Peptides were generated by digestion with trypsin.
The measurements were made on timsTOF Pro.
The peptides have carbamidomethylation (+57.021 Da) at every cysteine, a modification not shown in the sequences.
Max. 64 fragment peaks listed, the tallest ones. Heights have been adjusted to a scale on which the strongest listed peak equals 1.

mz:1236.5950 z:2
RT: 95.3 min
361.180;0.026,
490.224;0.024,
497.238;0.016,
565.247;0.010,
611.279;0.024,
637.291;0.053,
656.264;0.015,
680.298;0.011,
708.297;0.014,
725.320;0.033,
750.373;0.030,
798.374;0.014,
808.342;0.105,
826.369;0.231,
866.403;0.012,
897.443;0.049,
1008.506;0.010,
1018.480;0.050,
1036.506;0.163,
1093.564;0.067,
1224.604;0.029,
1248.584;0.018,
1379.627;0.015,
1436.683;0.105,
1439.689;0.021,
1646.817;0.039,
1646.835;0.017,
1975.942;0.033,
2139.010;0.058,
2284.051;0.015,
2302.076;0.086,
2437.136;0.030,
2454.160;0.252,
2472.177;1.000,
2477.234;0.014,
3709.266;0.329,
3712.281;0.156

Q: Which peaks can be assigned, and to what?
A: y3 361.180 | y4 490.224 | y5 637.291 | y6 750.373 | y7 897.443 | y9 1093.564 | y10 1224.604 | y12 1436.683 | y14 1646.817 | y17 1975.942 | y18 2139.010 | y19 2302.076 | b4 497.238 | b5 611.279 | b6 725.320 | b7 826.369 | b9 1036.506 | b11 1248.584 | b12 1379.627 | y19-H2O 2284.051 | b6-NH3 708.297 | a7 798.374 | a9 1008.506 | parent 2472.177

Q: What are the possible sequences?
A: AVYYNNTPIPDMPVFLFEGER (99%)

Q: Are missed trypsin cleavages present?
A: Missed sites: 0.

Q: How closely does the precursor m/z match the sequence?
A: The calculated value is m/z 1236.5988, and the resulting error is -3.1 ppm.